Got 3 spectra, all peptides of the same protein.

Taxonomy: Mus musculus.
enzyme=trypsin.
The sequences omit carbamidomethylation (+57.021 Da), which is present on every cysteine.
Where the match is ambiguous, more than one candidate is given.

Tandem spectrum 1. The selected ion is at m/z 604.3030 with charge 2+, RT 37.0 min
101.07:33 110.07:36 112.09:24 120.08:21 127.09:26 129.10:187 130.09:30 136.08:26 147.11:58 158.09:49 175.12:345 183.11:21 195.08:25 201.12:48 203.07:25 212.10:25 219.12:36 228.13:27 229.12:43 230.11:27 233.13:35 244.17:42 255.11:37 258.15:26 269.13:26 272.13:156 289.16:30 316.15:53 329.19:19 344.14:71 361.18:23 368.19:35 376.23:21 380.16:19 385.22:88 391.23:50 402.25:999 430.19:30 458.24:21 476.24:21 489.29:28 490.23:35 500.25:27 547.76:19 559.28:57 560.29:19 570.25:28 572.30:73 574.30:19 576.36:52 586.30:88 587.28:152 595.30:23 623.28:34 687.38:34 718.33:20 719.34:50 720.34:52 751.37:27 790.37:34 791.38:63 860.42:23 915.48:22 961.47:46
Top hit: LDDLKM[Oxidation]TAER - 0.99
Fragment assignments:
175.12  y1
572.30  precursor-CH4SO++
344.14  b3
316.15  a3
158.09  y1-NH3
201.12  a2
961.47  y8-H2O
229.12  b2
623.28  y5
687.38  y6-CH4SO
751.37  y6
112.09  Imm-R-NH3
595.30  precursor-H2O++
458.24  y4-H2O
476.24  y4
547.76  y9++

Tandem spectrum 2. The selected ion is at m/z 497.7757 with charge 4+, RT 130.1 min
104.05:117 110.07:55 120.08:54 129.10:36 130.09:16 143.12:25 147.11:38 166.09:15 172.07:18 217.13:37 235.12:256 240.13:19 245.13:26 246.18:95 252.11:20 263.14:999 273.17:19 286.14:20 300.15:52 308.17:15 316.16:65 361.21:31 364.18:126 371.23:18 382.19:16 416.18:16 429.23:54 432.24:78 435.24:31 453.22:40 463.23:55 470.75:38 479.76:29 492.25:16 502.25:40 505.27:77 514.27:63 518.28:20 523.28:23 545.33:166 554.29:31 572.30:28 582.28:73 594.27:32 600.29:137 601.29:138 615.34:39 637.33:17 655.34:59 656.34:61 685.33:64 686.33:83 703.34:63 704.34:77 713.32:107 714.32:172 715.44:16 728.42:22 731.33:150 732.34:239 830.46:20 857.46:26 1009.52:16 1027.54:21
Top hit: NHLHLLETSIDGILADVK - 0.99
Fragment assignments:
545.33  y5
246.18  y2
432.24  y4
514.27  b9-H2O++
110.07  Imm-H
429.23  b7++
300.15  internal LAD
502.25  b4
615.34  b5
470.75  b8-H2O++
147.11  y1
129.10  y1-H2O
361.21  y3
479.76  b8++
857.46  b7
523.28  b9++
728.42  b6
1027.54  b9-H2O
252.11  b2
286.14  internal IDG
830.46  y8
273.17  y5++
637.33  b11++
130.09  y1-NH3
715.44  y7
308.17  b5++

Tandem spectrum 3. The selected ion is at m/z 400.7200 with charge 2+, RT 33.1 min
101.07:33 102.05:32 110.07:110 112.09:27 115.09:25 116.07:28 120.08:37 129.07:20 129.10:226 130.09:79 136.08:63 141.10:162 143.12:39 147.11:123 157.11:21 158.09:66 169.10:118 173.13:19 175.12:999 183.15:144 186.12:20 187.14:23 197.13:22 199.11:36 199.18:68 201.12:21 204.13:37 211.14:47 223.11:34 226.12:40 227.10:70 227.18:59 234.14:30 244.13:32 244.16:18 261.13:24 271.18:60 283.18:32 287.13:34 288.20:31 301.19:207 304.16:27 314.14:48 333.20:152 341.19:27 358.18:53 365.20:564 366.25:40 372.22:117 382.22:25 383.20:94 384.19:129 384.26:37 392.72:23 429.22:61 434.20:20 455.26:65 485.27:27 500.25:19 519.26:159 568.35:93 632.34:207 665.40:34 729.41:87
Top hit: APLM[Oxidation]APGK - 0.99
Fragment assignments:
365.20  y7++
129.10  y1-H2O
632.34  y6
301.19  y3
141.10  a2
519.26  y5
333.20  y7-CH4SO++
147.11  y1
169.10  b2
372.22  y4
568.35  y6-CH4SO
130.09  y1-NH3
455.26  y5-CH4SO
429.22  b4
358.18  internal PLM[Oxidation]
226.12  internal APG
204.13  y2
665.40  y7-CH4SO
283.18  y3-H2O
186.12  y2-H2O
500.25  b5

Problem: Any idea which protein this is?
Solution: Laminin subunit gamma-2 (Lamc2, Q61092).

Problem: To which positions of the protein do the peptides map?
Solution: APLMAPGK (298-305), LDDLKMTAER (697-706), NHLHLLETSIDGILADVK (1152-1169).

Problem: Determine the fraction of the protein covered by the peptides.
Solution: Residue count: 36 covered of 1191 total (3%).